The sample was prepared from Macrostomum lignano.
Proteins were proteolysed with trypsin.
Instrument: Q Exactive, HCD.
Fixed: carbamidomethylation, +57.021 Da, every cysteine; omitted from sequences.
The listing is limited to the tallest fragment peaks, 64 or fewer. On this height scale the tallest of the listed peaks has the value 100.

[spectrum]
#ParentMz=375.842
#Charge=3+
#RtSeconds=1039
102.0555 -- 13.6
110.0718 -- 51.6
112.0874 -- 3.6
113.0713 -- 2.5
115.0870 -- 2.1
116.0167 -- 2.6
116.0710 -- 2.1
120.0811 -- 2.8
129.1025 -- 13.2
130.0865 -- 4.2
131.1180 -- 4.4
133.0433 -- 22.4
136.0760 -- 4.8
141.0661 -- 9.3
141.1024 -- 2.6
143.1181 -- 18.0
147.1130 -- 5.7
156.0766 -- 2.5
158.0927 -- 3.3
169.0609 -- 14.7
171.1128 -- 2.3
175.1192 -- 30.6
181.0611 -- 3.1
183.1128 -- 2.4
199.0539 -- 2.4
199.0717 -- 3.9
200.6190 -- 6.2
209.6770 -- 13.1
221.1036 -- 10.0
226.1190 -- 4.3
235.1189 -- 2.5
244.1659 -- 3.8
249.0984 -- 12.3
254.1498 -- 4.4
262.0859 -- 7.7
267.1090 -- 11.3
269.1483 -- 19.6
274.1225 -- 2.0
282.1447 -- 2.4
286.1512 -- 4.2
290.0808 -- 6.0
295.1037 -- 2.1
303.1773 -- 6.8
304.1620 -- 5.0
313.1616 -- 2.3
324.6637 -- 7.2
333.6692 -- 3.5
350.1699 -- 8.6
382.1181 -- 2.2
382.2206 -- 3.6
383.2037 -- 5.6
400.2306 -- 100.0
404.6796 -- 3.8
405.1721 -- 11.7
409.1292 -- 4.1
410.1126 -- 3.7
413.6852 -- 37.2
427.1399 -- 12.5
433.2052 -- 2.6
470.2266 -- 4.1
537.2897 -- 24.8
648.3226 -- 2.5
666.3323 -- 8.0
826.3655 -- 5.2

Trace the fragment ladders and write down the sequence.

The precursor appears at m/z 375.842 with charge 3+; its neutral mass is 1124.504 Da.

y series, C-terminal residue first, counted from water plus a proton (19.018):
y1 175.1192: +156.1014 = R
y2 303.1773: +128.0581 = Q
y3 400.2306: +97.0533 = P
y4 537.2897: +137.0591 = H
y5 666.3323: +129.0426 = E
y6 826.3655: +160.0332 = C(+57.02)
The last y ion falls 299.15 short of MH+, which corresponds to a gap that could be L/I + W

Partial sequence: {299.15}CEHPQR.

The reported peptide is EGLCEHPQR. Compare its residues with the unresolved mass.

Gap 299.15 -> EGL (299.148)
Peptide mass: 1124.503 Da (calculated).

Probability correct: 0.99
Annotation: [(175.12, "y1"), (303.18, "y2"), (400.23, "y3"), (200.62, "y3^2"), (537.29, "y4"), (269.15, "y4^2"), (666.33, "y5"), (333.67, "y5^2"), (826.37, "y6"), (413.69, "y6^2"), (470.23, "y7^2"), (158.09, "y1-NH3"), (286.15, "y2-NH3"), (382.22, "y3-H2O"), (383.20, "y3-NH3"), (648.32, "y5-H2O"), (324.66, "y5-H2O^2"), (404.68, "y6-H2O^2"), (405.17, "y6-NH3^2"), (169.06, "b2-H2O"), (282.14, "b3-H2O"), (102.06, "a1"), (143.12, "int. GL-CO"), (171.11, "int. GL"), (226.12, "int. PQ"), (235.12, "int. HP"), (249.10, "int. EH-H2O"), (262.09, "int. CE-CO"), (267.11, "int. EH"), (274.12, "int. LC"), (290.08, "int. CE"), (409.13, "int. CEH-H2O"), (427.14, "int. CEH"), (110.07, "imm(H)"), (112.09, "imm(R-NH3)"), (133.04, "imm(C(cam))")]